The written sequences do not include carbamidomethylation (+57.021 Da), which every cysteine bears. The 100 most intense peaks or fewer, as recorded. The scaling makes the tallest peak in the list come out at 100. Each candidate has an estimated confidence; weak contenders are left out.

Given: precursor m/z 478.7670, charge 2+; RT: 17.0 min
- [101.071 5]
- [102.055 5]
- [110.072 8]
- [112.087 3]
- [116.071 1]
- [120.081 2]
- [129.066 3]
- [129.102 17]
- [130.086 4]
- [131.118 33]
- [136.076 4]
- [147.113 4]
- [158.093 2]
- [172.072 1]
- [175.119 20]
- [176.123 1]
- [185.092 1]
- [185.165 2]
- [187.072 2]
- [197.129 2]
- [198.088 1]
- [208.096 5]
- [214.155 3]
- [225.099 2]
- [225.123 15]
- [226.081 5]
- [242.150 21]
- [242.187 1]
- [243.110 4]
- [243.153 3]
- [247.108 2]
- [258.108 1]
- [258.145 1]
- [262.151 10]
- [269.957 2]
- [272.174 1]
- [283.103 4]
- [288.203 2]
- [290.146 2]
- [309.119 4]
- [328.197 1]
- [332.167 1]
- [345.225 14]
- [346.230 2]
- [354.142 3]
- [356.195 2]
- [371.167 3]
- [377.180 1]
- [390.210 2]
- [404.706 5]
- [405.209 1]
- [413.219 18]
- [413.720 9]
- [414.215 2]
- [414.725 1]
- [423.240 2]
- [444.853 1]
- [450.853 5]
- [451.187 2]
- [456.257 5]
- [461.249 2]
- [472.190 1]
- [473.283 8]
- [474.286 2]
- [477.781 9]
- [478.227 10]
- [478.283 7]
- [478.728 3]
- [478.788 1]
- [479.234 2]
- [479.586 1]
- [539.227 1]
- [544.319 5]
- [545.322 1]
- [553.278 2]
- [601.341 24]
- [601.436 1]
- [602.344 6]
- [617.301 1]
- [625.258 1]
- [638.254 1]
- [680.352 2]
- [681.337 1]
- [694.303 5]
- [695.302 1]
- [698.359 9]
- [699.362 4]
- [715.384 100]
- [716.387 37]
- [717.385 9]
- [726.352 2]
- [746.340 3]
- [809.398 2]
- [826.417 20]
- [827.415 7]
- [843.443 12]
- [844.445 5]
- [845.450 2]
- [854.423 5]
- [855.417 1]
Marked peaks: immonium Q = 101.071; immonium R-NH3 = 112.087; GA internal = 129.066; y1-NH3 = 158.093; NG internal = 172.072; y1 = 175.119; y1 isotope = 176.123; a2 = 214.155; b2-NH3 = 225.123; b2 = 242.150; QN internal = 243.110; b2 isotope = 243.153; y2 = 288.203; a3 = 328.197; y3 = 345.225; y3 isotope = 346.230; b3 = 356.195; QNGA internal = 371.167; b4 = 413.219; y4-NH3 = 456.257; y4 = 473.283; y4 isotope = 474.286; y5 = 544.319; y5 isotope = 545.322; y6 = 601.341; y6 isotope = 602.344; y7-NH3 = 698.359; y7-NH3 isotope = 699.362; y7 = 715.384; y7 isotope = 716.387; y7 2nd isotope = 717.385; y8-NH3 = 826.417; y8-NH3 isotope = 827.415; y8 = 843.443; y8 isotope = 844.445; y8 2nd isotope = 845.450
ID: IQNGAQGIR (confident, 99%)
Modified residues: none; Mass error: -0.5 ppm; Intensity explained: 62%; Backbone bonds with an ion: 8 of 8; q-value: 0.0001; From protein: Heterogeneous nuclear ribonucleoprotein H (Hnrnph1, O35737); Protein positions: 36-44; Order taken from the database: none

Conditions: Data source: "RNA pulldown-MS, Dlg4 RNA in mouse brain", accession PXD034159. The sample originates from Mus musculus. Sample conditions: material: brain lysate; extract: RNA pulldown eluate (biotin elution). Digested with trypsin. Tandem mass spectra were obtained on Q Exactive HF.